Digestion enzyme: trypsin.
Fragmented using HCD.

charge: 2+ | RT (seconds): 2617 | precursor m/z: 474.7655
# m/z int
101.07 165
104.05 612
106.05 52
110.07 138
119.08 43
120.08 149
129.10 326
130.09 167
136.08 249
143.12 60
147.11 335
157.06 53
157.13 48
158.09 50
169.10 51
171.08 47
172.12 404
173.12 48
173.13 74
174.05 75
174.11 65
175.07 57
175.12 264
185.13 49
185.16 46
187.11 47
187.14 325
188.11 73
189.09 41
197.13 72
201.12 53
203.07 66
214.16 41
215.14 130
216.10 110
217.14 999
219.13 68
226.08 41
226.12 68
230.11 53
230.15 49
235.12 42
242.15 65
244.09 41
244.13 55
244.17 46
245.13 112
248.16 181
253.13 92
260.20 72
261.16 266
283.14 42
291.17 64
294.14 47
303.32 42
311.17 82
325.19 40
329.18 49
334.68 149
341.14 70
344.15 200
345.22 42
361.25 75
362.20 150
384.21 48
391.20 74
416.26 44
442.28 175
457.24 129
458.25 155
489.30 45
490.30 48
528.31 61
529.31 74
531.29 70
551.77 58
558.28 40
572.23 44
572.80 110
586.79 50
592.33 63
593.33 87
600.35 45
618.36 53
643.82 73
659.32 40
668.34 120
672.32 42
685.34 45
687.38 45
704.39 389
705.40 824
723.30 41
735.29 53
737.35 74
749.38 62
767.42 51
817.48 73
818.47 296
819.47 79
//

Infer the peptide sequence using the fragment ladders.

The precursor sits at m/z 474.7655 with charge 2+, so the neutral mass is 947.516 Da.

y series (read from the C-terminus; start 19.018, water plus a proton):
y1 147.11: +128.09 = K
y2 248.16: +101.05 = T
y3 361.25: +113.09 = L/I
y4 489.30: +128.05 = Q
y6 704.39: +215.09 = a gap that fits N + T, or Q + S (order open)
y7 817.48: +113.09 = L/I
Delta (MH+ - last y): 131.04 = M

From these steps alone: ML<gap 215.09>QLTK. L stands for leucine or isoleucine, which have the same mass.

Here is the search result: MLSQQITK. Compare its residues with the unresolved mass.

Gap 215.09 -> SQ (215.091)
Total: 947.511 Da calculated, 947.516 Da from the precursor.

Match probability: 99%
Marked peaks: {"101.07": "Q immonium", "104.05": "M immonium", "129.10": "y1-H2O", "130.09": "y1-NH3", "147.11": "y1", "217.14": "a2", "230.15": "y2-H2O", "245.13": "b2", "248.16": "y2", "311.17": "internal LSQ-H2O", "329.18": "internal LSQ", "344.15": "internal SQQ", "361.25": "y3", "457.24": "internal LSQQ", "489.30": "y4", "704.39": "y6", "817.48": "y7"}